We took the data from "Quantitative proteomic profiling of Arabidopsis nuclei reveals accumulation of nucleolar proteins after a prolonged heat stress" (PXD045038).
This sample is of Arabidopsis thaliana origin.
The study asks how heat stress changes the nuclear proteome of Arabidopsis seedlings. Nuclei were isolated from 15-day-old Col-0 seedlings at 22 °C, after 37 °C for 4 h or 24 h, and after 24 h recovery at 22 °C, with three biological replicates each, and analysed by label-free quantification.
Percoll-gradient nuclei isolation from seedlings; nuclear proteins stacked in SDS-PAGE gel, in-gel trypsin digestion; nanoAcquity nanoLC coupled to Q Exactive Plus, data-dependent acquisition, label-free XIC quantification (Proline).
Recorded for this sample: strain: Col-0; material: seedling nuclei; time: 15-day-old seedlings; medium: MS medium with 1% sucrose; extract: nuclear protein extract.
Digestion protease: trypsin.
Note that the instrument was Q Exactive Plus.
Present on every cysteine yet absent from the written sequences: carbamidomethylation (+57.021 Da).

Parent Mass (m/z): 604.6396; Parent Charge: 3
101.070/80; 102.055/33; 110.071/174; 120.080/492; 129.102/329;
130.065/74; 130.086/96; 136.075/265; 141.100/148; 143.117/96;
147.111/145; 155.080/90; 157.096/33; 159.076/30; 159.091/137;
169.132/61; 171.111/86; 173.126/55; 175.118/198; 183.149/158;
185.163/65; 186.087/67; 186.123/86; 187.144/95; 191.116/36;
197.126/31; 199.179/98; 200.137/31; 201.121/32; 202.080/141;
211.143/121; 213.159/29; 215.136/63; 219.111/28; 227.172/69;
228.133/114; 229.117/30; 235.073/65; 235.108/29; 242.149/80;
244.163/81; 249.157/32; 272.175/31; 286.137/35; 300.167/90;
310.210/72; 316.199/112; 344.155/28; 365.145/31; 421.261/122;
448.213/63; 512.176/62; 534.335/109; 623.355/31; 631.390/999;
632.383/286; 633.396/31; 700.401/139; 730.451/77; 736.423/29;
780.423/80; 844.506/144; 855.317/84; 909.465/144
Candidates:
- SNYM(+15.99)SAGQINVPIVFR - almost certain, 99%
Molecular formula: C80H126N22O24S | Intensity explained: 55% | Residues the ladder does not order: S1-N2, S5-Q8, V14-F15
Fragment assignments:
101.070/80 = imm. Q; 102.055/33 = unassigned; 110.071/174 = unassigned; 120.080/492 = imm. F; 129.102/329 = unassigned;
130.065/74 = unassigned; 130.086/96 = unassigned; 136.075/265 = imm. Y; 141.100/148 = unassigned; 143.117/96 = unassigned;
147.111/145 = unassigned; 155.080/90 = unassigned; 157.096/33 = unassigned; 159.076/30 = internal-SA; 159.091/137 = unassigned;
169.132/61 = internal-VP-CO; 171.111/86 = unassigned; 173.126/55 = unassigned; 175.118/198 = y1; 183.149/158 = internal-PI-CO;
185.163/65 = internal-IV-CO; 186.087/67 = internal-GQ; 186.123/86 = unassigned; 187.144/95 = unassigned; 191.116/36 = unassigned;
197.126/31 = internal-VP; 199.179/98 = unassigned; 200.137/31 = internal-IN-CO; 201.121/32 = unassigned; 202.080/141 = b2;
211.143/121 = internal-PI; 213.159/29 = internal-IV; 215.136/63 = unassigned; 219.111/28 = unassigned; 227.172/69 = unassigned;
228.133/114 = internal-IN; 229.117/30 = unassigned; 235.073/65 = internal-M(+15.99)S; 235.108/29 = unassigned; 242.149/80 = internal-QI;
244.163/81 = unassigned; 249.157/32 = unassigned; 272.175/31 = unassigned; 286.137/35 = unassigned; 300.167/90 = unassigned;
310.210/72 = internal-VPI; 316.199/112 = y5++; 344.155/28 = internal-SAGQ; 365.145/31 = b3; 421.261/122 = y3;
448.213/63 = unassigned; 512.176/62 = b4; 534.335/109 = y4; 623.355/31 = unassigned; 631.390/999 = y5;
632.383/286 = unassigned; 633.396/31 = unassigned; 700.401/139 = unassigned; 730.451/77 = y6; 736.423/29 = unassigned;
780.423/80 = unassigned; 844.506/144 = y7; 855.317/84 = b8; 909.465/144 = unassigned